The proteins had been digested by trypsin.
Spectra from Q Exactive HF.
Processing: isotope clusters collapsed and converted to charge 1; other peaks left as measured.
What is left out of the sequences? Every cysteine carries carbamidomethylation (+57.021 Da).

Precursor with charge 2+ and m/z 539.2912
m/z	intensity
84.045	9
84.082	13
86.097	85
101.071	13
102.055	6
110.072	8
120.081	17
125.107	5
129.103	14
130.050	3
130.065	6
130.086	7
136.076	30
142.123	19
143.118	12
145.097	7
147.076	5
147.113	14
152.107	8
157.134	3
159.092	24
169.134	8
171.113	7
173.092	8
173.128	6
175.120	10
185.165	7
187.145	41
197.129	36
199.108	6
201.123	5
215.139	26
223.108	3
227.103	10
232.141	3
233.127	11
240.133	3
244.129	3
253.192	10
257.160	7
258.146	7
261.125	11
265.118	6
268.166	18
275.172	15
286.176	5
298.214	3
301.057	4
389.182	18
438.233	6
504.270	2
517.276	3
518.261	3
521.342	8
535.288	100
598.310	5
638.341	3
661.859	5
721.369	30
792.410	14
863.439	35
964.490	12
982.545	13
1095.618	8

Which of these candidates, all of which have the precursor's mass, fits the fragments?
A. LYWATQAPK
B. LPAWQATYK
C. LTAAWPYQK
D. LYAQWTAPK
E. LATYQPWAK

The answer is C.

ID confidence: 0.99
Explained peaks: 535.288 is y4, 86.097 is Imm-L/I, 187.145 is a2, 197.129 is b2-H2O, 863.439 is y7, 136.076 is Imm-Y, 721.369 is y5, 215.139 is b2, 159.092 is Imm-W, 268.166 is b3-H2O, 389.182 is internal PYQ, 275.172 is y2, 792.410 is y6, 147.113 is y1, 129.103 is y1-H2O, 84.082 is Imm-K-NH3, 101.071 is Imm-Q, 964.490 is y8, 261.125 is internal PY, 233.127 is internal PY-CO, 84.045 is Imm-Q-NH3, 173.092 is internal TA, 258.146 is y2-NH3, 145.097 is internal TA-CO, 257.160 is y2-H2O, 130.086 is y1-NH3, 438.233 is y3, 286.176 is b3, 244.129 is internal TAA, 518.261 is y4-NH3, 517.276 is y4-H2O